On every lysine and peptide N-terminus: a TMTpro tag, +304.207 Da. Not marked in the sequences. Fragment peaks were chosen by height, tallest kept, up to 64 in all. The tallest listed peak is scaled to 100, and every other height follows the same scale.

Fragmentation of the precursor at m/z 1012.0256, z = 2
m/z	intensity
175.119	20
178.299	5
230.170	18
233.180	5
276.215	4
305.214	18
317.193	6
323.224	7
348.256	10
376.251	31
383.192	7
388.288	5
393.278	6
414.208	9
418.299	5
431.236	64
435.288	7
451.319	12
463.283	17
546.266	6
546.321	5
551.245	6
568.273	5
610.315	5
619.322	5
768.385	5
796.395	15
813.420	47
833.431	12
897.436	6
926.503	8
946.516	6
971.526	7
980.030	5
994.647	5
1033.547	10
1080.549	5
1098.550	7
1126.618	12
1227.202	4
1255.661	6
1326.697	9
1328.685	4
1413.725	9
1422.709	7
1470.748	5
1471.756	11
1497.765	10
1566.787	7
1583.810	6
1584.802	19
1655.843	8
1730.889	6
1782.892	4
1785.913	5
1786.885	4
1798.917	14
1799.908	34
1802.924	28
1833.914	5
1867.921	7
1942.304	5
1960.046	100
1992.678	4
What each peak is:
175.119,y1 +R
317.193,y3 +AA
431.236,y4 +N
546.266,y5 +D
813.420,y8 +PGL
926.503,y9 +I
1126.618,y11 +LS
1255.661,y12 +E
1326.697,y13 +A
1413.725,y14 +S
376.251,b1 +A
463.283,b2 +S
610.315,b3 +M(+15.99)
768.385,b5 +SA
897.436,b6 +E
414.208,y4-NH3
796.395,y8-NH3
546.321,b3-CH4SO
833.431,b6-CH4SO
946.516,b7-CH4SO
1033.547,b8-CH4SO
348.256,a1
435.288,a2
980.030,precursor-CH4SO^2+
383.192,PGLD internal
568.273,PGLDNA internal
305.214,whole tag
Best match: ASM(+15.99)SAELSIPGLDNAAR - confident
Modifications: oxidation on M3; Molecular formula: C78[13C]7H144N22[15N]2O30S; Precursor error: -0.5 ppm; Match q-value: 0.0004; From protein: Myosin light chain kinase, smooth muscle (Mylk, B1B1A8); Location: 246-262; Organism: Mus musculus; Neutral mass: 2022.037 Da; Residues the ladder does not order: L7-S8, P10-L12

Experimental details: Origin (species): Mus musculus. Recorded for this sample: strain: C57BL/6J; genotype: wild type; mixed in run: ages 6, 15, 24 and 30 months. Proteolysis was carried out with trypsin. Instrument used: Orbitrap Fusion Lumos.